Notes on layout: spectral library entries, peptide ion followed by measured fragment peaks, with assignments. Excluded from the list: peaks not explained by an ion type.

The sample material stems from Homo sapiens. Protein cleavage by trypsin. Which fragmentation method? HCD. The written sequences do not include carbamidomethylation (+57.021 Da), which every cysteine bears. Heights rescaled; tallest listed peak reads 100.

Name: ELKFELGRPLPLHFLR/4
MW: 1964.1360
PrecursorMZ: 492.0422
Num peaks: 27
110.072 27 Imm-H
120.081 14 Imm-F
175.119 7 y1
211.145 4 int(PL)
215.139 11 a2
286.669 26 y4++
288.203 6 y2
391.736 4 y6++
435.272 34 y3
440.278 4 y11+++
440.610 6 y11+++ 13C
483.290 6 y12+++
487.539 56 p-H2O++++
487.789 100 p-NH3++++
532.314 11 y13+++
532.646 15 y13+++ 13C
572.330 18 y4
575.011 9 y14+++
575.343 11 y14+++ 13C
583.341 19 b10-H2O++
592.344 6 b10++
603.366 4 y10++
631.866 6 b11-H2O++
659.909 8 y11++
688.404 12 b12-H2O++
724.427 10 y12++
797.966 8 y13++
Conf.: 0.99